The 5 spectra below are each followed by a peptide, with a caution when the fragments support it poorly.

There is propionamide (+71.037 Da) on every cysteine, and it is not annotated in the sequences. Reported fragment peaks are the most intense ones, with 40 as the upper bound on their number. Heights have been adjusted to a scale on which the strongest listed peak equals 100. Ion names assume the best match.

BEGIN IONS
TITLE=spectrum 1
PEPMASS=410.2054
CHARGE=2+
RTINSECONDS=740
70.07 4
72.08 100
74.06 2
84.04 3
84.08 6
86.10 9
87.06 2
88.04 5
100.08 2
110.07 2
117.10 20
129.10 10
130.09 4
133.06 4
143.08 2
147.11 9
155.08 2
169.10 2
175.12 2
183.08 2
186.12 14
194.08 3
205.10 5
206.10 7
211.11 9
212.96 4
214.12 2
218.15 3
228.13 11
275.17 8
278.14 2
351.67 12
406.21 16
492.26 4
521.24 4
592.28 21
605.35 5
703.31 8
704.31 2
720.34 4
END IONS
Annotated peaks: y1 +K 147.11; y2 +A 218.15; y3 +G 275.17; y4 +M 406.21; y5 +N(+0.98) 521.24; y6 +A 592.28; y7 +Q 720.34; b2 +VQ 228.13; y1-H2O 129.10; y1-NH3 130.09; y7-NH3 703.31; b2-NH3 211.11; immonium V 72.08; immonium Q-NH3 84.04; immonium K-NH3 84.08
Candidate: VQAN(+0.98)MGAK
Chance of being right: 99%

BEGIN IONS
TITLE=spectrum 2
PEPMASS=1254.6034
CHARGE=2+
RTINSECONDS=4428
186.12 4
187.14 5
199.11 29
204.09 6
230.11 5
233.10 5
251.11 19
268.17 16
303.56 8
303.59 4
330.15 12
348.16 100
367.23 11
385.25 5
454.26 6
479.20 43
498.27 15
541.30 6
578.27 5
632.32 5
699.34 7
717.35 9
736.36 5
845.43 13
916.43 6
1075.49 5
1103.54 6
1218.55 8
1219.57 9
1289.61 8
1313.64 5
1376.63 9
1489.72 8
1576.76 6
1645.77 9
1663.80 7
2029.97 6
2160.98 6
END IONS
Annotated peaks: y2 +TM 251.11; y3 +P 348.16; y4 +M 479.20; y5 +V 578.27; y8 +PAV 845.43; b6 717.35; b9 +KEE 1103.54; b10 +D 1218.55; b11 +A 1289.61; b12 +S 1376.63; b13 +L 1489.72; b14 +S 1576.76; b15 +S 1663.80; b17++ +PA 916.43; b19 +VV 2029.97; y2-H2O 233.10; y3-H2O 330.15; b6-H2O 699.34; b13-H2O++ 736.36; b15-H2O 1645.77; a2 187.14; int. PT 199.11; int. PAV 268.17; int. PAVV 367.23; int. PAVVM 498.27
Candidate: TITSQWKEEDASLSSPAVVMPTM
Chance of being right: 99%

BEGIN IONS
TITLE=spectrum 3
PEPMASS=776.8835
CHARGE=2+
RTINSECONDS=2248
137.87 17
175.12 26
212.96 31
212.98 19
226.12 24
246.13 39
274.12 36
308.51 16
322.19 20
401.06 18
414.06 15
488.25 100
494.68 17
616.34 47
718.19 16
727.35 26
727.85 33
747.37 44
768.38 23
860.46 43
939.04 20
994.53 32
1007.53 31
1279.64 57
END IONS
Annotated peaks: y1 +R 175.12; y4 +PSE 488.25; y5 +K 616.34; y7 +LM 860.46; y8 +F 1007.53; y11 +GNT 1279.64; y12++ +C 727.35; b2 +VC 274.12; a2 246.13; parent-NH3++ 768.38; y12++ iso1 727.85
Candidate: VCGNTFLMKPSER
Chance of being right: 99%

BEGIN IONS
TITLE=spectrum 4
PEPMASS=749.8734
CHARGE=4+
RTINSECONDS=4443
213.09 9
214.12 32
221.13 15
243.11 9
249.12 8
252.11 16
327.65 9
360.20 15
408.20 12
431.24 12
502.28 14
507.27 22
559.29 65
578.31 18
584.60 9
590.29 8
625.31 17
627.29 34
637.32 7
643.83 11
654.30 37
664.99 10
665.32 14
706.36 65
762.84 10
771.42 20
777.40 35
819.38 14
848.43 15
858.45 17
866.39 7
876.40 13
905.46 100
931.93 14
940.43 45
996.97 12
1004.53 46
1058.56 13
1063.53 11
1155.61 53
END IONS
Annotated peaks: y3 +GQR 360.20; y4 +A 431.24; y5 +A 502.28; y6 +G 559.29; y7 +F 706.36; y8 +A 777.40; y9 +A 848.43; y10 +G 905.46; y11 +V 1004.53; b2 +NH 252.11; b4 +GV 408.20; b5 +V 507.27; b6 +M(+15.99) 654.30; b6++ 327.65; b8 +PD 866.39; b11++ +ANK 590.29; b14++ +EN(+0.98)T 762.84; b15++ +L 819.38; b16++ +N 876.40; b16+++ 584.60; b17++ +Q 940.43; b17+++ 627.29; b18++ +L 996.97; b18+++ 664.99; b17-NH3++ 931.93; int. PD 213.09; int. NQ 243.11; b18+++ iso1 665.32
Candidate: NHGVVM(+15.99)PDANKEN(+0.98)TLNQLVGAAFGAAGQR
Chance of being right: 70%
Also possible: NHGVVM(+15.99)PDAN(+0.98)KENTLNQLVGAAFGAAGQR [20%]

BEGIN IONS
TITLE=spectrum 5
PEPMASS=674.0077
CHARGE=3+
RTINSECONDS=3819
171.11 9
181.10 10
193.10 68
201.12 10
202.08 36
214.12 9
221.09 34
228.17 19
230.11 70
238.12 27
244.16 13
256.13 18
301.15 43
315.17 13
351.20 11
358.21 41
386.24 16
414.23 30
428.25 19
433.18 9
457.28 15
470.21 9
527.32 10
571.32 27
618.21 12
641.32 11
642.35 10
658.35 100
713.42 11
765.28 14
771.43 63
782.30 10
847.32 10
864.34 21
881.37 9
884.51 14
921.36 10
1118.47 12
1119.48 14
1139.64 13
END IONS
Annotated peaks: y2 +PN 230.11; y3 +K 358.21; y4 +V 457.28; y5 +N 571.32; y6 +S 658.35; y7 +I 771.43; y8 +I 884.51; y11 +GPT 1139.64; b2 +GY 221.09; b7 782.30; b8 +V 881.37; y6-NH3 641.32; b6-NH3 618.21; b7-NH3 765.28; b8-NH3 864.34; b9-NH3 921.36; a2 193.10; int. IS 201.12; int. SN 202.08; int. NV 214.12; int. VK 228.17; int. GPT-H2O 238.12; int. GPT 256.13; int. SNV 301.15; int. ISN 315.17; int. ISNV 414.23; int. IISN 428.25; int. NGNF 433.18
Candidate: GYENGNFVGPTIISNVKPN
Chance of being right: 99%

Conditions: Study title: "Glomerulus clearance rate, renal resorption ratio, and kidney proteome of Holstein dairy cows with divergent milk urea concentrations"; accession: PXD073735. The sample comes from Bos taurus. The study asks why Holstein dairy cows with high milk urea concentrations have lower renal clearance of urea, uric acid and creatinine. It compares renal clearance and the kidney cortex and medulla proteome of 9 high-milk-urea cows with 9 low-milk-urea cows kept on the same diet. Sample conditions: strain: German Holstein; material: kidney cortex and medulla; medium: total mixed ration, 15% crude protein. The digesting enzyme was trypsin. The mass spectrometer used for acquisition was Q Exactive HF.